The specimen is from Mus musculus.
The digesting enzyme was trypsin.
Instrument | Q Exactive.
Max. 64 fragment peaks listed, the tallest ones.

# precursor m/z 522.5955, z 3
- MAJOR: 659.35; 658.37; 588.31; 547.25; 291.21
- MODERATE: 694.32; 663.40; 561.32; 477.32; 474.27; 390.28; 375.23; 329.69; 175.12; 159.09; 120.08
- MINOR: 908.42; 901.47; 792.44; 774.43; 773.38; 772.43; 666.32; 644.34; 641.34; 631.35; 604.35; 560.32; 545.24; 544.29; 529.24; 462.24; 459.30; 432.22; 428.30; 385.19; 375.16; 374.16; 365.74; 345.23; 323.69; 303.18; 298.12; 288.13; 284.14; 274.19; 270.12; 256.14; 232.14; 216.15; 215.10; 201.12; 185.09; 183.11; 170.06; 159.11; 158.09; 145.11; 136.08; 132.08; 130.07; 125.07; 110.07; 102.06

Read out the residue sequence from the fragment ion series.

The precursor at m/z 522.5955, charge 3+, has a neutral mass of 1564.765 Da.

y series, reading in from the C-terminus, initial value water plus a proton (19.018):
y1 175.12: +156.10 = R
y2 274.19: +99.07 = V
y3 375.23: +101.04 = T
y4 561.32: +186.09 = W
y5 658.37: +97.05 = P
Gap from the last y ion to MH+: 907.40 = residues not identified by this step

We read the b series from the N-terminus, starting from a proton (1.007):
b1 216.15: +215.14 = A with the terminal +144.10
b2 303.18: +87.03 = S
b3 432.22: +129.04 = E
b4 547.25: +115.03 = D
b5 694.32: +147.07 = F
b7 908.42: +214.10 = possibly D + V (order not shown)

These singly charged ions give only part of the sequence: [iTRAQ4plex]-ASEDF(214.10 Da)PWTVR.

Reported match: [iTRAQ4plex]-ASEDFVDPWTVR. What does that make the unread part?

Gap 214.10 -> VD (214.095)
Total: 1564.764 Da calculated, 1564.765 Da from the precursor.

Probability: 0.99
Ions assigned: 102.06 -> immonium E | 120.08 -> immonium F | 145.11 -> whole tag | 158.09 -> y1-NH3 | 159.09 -> immonium W | 175.12 -> y1 | 183.11 -> internal-TV-H2O | 201.12 -> internal-TV | 215.10 -> internal-VD | 216.15 -> b1 | 256.14 -> internal-PW-CO | 270.12 -> internal-WT-H2O | 274.19 -> y2 | 284.14 -> internal-PW | 288.13 -> internal-WT | 303.18 -> b2 | 329.69 -> y5++ | 375.23 -> y3 | 385.19 -> internal-PWT | 432.22 -> b3 | 529.24 -> b4-H2O | 544.29 -> y4-NH3 | 547.25 -> b4 | 561.32 -> y4 | 641.34 -> y5-NH3 | 658.37 -> y5 | 666.32 -> a5 | 694.32 -> b5 | 908.42 -> b7